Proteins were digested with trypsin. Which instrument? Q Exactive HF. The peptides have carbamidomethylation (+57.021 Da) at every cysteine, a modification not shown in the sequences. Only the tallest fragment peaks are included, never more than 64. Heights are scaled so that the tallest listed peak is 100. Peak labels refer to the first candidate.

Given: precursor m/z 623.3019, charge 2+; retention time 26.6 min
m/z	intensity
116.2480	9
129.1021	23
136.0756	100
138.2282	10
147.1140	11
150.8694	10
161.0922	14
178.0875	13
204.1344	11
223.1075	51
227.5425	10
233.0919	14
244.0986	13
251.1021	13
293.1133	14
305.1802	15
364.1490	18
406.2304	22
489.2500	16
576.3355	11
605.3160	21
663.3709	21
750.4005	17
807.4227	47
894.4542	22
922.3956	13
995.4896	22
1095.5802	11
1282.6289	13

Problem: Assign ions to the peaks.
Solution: 147.1140 [y1], 204.1344 [y2], 305.1802 [y3], 406.2304 [y4], 576.3355 [y6], 663.3709 [y7], 750.4005 [y8], 807.4227 [y9], 894.4542 [y10], 251.1021 [b2], 129.1021 [y1-H2O], 489.2500 [y11-H2O²⁺], 233.0919 [b2-H2O], 223.1075 [a2], 136.0756 [Y immonium]

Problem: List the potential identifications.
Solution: YSTSGSSGLTTGK (0.99)